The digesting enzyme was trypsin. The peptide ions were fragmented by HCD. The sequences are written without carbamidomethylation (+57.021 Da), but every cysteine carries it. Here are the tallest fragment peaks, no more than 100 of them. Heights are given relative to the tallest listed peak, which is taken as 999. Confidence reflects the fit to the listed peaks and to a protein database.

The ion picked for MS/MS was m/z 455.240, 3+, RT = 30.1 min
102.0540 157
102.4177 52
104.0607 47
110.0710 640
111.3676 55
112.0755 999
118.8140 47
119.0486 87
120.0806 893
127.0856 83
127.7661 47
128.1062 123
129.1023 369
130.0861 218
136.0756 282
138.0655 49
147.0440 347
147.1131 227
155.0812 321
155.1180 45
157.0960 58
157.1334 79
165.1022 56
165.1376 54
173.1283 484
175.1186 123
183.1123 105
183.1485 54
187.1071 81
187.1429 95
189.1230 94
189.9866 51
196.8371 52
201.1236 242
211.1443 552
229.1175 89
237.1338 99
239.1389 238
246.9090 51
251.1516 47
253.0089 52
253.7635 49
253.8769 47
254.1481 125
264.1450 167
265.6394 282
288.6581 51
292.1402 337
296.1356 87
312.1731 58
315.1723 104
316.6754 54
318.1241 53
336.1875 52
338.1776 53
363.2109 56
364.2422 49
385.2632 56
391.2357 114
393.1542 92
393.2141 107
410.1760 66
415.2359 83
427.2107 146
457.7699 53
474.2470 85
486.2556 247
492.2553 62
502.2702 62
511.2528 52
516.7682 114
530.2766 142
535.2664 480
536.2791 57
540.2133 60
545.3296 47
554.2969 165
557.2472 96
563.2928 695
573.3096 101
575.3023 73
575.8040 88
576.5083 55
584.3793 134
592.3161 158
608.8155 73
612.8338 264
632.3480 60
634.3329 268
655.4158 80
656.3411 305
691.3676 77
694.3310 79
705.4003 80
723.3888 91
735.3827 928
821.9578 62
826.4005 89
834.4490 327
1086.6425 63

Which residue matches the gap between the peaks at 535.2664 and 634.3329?
A gap of 99.0665 fits valine (V), residue mass 99.0684.

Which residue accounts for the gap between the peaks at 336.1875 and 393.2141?
Gap 57.0266: glycine (G), residue mass 57.0215.

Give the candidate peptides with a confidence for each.
[Acetyl]-PVPGHVTVSICR [0.90]

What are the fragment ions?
{"a1+": 112.08, "y6+": 735.38, "y10++": 563.29, "imm(H)": 110.07, "a2+": 211.14, "int. VT-CO": 173.13, "y4+": 535.27, "int. PGH": 292.14, "y7+": 834.45, "int. PG": 155.08, "b5++": 265.64, "y5+": 634.33, "y11++": 612.83, "y8++": 486.26, "int. VT": 201.12, "b2+": 239.14, "y10-H2O++": 554.30, "b5+": 530.28, "int. VPG": 254.15, "y1+": 175.12, "b4+": 393.21, "int. VT-H2O": 183.11, "b6++": 315.17, "int. HV": 237.13, "int. PG-CO": 127.09, "b8++": 415.24, "int. VS": 187.11, "int. PGHVT": 492.26, "y2-NH3+": 318.12, "b3+": 336.19}

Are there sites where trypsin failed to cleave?
None were missed.